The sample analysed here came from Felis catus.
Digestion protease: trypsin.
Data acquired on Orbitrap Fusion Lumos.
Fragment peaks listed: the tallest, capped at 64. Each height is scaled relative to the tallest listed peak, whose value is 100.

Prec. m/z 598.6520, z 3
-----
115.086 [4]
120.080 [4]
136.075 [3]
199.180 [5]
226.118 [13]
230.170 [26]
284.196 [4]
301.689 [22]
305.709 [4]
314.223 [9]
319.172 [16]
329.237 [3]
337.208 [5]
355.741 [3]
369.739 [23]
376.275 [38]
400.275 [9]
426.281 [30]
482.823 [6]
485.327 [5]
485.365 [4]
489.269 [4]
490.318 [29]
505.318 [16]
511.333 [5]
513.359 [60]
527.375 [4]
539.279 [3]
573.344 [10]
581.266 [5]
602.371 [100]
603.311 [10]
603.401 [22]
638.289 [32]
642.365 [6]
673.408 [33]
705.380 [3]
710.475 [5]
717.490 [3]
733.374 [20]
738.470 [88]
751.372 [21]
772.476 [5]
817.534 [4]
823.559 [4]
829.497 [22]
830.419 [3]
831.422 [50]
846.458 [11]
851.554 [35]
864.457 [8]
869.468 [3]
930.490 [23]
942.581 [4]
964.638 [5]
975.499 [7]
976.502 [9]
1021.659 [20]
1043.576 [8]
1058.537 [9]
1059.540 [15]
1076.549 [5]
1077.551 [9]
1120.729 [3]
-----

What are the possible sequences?
(tmt)-VC(cam)NLDVILGFDGSR
Confidence in the match: 0.99
Alternative assignments: none found

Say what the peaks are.
b(5)+ = 831.422 | y(6)+ = 638.289 | intact tag = 230.170 | b(6)+ = 930.490 | y(7)+ = 751.372 | y(3)+ = 319.172 | b(3)+ = 603.311 | y(8)+ = 864.457 | b(7)+ = 1043.576 | y(5)+ = 581.266 | b(2)+ = 489.269 | Imm-F = 120.080 | ILG internal = 284.196 | b(1)+ = 329.237

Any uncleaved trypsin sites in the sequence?
Missed sites: 0.

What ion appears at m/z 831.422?
m/z 831.422, ion b(5)+, the first 5 residues (VCNLD), charge 1+.